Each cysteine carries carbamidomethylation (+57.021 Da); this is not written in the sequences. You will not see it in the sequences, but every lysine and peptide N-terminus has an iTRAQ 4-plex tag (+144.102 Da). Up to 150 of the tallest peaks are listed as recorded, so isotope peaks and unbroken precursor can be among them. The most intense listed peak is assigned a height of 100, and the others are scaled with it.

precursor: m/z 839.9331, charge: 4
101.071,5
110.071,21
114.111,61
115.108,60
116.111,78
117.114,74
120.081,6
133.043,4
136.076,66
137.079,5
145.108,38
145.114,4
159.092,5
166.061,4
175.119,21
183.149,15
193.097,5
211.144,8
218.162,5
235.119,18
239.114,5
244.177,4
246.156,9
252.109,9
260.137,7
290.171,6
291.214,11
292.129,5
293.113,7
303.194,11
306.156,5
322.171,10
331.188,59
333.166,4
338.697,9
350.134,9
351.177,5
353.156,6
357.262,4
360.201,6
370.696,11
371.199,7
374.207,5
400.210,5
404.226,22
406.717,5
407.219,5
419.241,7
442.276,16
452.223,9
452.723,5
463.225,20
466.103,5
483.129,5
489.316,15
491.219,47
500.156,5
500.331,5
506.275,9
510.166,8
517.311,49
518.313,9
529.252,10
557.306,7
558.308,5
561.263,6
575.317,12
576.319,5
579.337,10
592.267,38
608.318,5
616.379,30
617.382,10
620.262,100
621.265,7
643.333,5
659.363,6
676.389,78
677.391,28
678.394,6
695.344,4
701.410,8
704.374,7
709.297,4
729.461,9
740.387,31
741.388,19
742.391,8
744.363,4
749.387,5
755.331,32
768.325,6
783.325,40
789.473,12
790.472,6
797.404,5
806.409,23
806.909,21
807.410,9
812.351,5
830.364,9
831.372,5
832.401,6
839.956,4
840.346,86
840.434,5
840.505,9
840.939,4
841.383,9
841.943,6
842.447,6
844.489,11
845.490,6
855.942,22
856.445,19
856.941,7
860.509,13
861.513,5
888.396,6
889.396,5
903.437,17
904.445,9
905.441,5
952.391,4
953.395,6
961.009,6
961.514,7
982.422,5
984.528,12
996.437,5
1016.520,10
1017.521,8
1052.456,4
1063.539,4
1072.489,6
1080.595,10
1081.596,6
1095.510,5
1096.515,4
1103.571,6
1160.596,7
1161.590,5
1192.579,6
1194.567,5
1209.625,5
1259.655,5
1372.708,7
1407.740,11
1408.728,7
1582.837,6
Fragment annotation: 175.12: y1 +R | 506.28: y4 +AIM(ox) | 643.33: y5 +H | 322.17: y5^2 | 740.39: y6 +P | 370.70: y6^2 | 246.16: b1 +T | 404.23: b3 +TG | 517.31: b4 +I | 616.38: b5 +V | 729.46: b6 +L | 844.49: b7 +D | 1103.57: b10 +SGD | 1160.60: b11 +G | 1259.66: b12 +V | 749.39: b14^2 +TH | 806.41: b15^2 +N | 855.94: b16^2 +V | 961.01: b18^2 +PI | 442.28: y4-CH4SO | 579.34: y5-CH4SO | 290.17: y5-CH4SO^2 | 676.39: y6-CH4SO | 338.70: y6-CH4SO^2 | 789.47: y7-CH4SO | 860.51: y8-CH4SO | 1080.60: y10-CH4SO | 1372.71: y12-CH4SO | 1582.84: y14-CH4SO | 797.40: b15-H2O^2 | 218.16: a1 | 489.32: a4 | 292.13: internal GYA | 306.16: internal PHA | 350.13: internal YEG | 351.18: internal HNV | 353.16: internal THN | 374.21: internal PIY | 419.24: internal ALPH | 452.22: internal VTHN | 110.07: imm(H) | 136.08: imm(Y) | 145.11: tag ion | 114.11: tag reporter | 115.11: tag reporter | 116.11: tag reporter | 117.11: tag reporter | 137.08: imm(Y) iso1 | 371.20: y6^2 iso1 | 518.31: b4 iso1 | 617.38: b5 iso1 | 677.39: y6-CH4SO iso1 | 678.39: y6-CH4SO iso2 | 741.39: y6 iso1 | 742.39: y6 iso2 | 790.47: y7-CH4SO iso1 | 806.91: b15^2 iso1 | 807.41: b15^2 iso2 | 845.49: b7 iso1 | 856.45: b16^2 iso1 | 856.94: b16^2 iso2 | 861.51: y8-CH4SO iso1 | 961.51: b18^2 iso1 | 1081.60: y10-CH4SO iso1 | 1161.59: b11 iso1
Best match: TTGIVLDSGDGVTHNVPIYEGYALPHAIM(ox)R
Confidence: 99%
Lower-ranked matches: n/a
Mods: oxidation on M29; Error: +1.2 ppm; Explained intensity: 55%; Cleavages seen: 17 of 29; Residues the ladder does not order: T2-G3, S8-D10, T13-H14, P17-I18, Y19-L24, A27-M29

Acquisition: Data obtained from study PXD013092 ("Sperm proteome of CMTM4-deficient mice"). Organism: Mus musculus. Recorded for this sample: material: sperm; itraq mix: Cmtm4 knockout and wild type. Proteins were subjected to digestion with trypsin. Tandem mass spectra were obtained on Q Exactive.